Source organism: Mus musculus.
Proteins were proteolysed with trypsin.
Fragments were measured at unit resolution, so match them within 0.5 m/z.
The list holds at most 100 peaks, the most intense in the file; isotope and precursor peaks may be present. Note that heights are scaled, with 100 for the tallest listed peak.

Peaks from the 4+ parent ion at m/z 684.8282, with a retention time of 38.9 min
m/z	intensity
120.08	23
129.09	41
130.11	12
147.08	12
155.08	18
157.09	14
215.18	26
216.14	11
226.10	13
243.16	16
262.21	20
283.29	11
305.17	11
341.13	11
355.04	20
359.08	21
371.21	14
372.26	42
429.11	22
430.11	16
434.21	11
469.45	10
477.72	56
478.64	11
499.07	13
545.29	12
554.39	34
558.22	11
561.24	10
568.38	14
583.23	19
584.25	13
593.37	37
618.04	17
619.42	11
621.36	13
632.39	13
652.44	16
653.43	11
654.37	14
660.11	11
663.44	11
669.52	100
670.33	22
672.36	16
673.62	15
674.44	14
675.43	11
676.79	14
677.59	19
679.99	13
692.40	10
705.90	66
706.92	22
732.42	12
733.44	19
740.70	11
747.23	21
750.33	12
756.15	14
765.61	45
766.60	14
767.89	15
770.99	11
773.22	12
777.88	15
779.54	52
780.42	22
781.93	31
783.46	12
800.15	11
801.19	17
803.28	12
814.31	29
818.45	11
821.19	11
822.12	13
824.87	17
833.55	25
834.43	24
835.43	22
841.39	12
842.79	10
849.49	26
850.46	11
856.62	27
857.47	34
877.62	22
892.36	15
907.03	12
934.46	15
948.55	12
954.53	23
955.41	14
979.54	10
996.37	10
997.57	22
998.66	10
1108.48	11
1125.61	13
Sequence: GGPGERGEHGPPGPAGFPGAPGQNGEPGAK 0.99
Modifications: none
Calculated mass: 2735.2800 Da
Precursor mass error: +1.3 ppm
Matched intensity: 30%
Bond coverage: 11 of 29
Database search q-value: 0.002
Source protein: Collagen alpha-1(III) chain (Col3a1, P08121)
Location: 794-823
Species: Mus musculus
Precursor neutral mass: 2735.284 Da
Ion assignments:
b16^2: 705.90
y10^2: 477.72
b17^2: 779.54
y4: 372.26
y1-H2O: 129.09
b13^2 or b7-H2O: 593.37
y9: 857.47
b6: 554.39
b19^2: 856.62
a9: 849.49
y10: 954.53
imm(F): 120.08
b15^2: 677.59
y7: 672.36
b10: 934.46
y7-H2O: 654.37
y10 iso1: 955.41
y1: 147.08
y15^2: 692.40